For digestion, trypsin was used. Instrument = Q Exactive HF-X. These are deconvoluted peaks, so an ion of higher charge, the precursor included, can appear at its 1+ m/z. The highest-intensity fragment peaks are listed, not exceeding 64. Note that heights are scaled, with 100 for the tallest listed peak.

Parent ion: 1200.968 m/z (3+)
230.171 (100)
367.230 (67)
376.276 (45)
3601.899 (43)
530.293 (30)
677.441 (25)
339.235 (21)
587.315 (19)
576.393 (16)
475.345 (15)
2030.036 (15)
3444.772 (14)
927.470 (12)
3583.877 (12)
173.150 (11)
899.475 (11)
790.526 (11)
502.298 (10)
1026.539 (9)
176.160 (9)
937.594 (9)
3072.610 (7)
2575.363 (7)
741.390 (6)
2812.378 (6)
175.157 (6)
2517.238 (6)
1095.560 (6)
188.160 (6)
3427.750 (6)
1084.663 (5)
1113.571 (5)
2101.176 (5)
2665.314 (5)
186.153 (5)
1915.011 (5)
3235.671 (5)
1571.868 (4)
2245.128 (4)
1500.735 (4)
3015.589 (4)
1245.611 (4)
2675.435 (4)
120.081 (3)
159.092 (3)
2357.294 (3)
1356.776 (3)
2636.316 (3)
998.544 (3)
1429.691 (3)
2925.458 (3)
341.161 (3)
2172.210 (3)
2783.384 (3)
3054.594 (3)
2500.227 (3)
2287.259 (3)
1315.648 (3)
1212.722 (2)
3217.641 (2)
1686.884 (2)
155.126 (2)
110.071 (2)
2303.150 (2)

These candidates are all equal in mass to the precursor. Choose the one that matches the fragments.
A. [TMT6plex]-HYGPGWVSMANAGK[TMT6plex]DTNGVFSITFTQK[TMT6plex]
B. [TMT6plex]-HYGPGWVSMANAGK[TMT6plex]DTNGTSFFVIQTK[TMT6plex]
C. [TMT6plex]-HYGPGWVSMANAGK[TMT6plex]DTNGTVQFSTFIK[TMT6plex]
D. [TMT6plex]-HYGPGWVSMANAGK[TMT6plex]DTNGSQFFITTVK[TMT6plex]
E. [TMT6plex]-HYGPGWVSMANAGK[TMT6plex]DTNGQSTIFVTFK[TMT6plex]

Answer: D

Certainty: 99%
Peak labels: [(376.276, "y1"), (475.345, "y2"), (576.393, "y3"), (677.441, "y4"), (790.526, "y5"), (937.594, "y6"), (1084.663, "y7"), (1212.722, "y8"), (1356.776, "y10"), (1571.868, "y12"), (1686.884, "y13"), (2101.176, "y15"), (2172.210, "y16"), (2357.294, "y18"), (2575.363, "y20"), (367.230, "b1"), (530.293, "b2"), (587.315, "b3"), (741.390, "b5"), (927.470, "b6"), (1026.539, "b7"), (1113.571, "b8"), (1315.648, "b10"), (1429.691, "b11"), (1500.735, "b12"), (1915.011, "b14"), (2030.036, "b15"), (2245.128, "b17"), (2517.238, "b20"), (3054.594, "y25-NH3"), (3217.641, "y26-NH3"), (1095.560, "b8-H2O"), (2500.227, "b20-NH3"), (502.298, "a2"), (899.475, "a6"), (998.544, "a7"), (341.161, "int PGW"), (110.071, "H immonium"), (120.081, "F immonium"), (159.092, "W immonium"), (230.171, "whole tag")]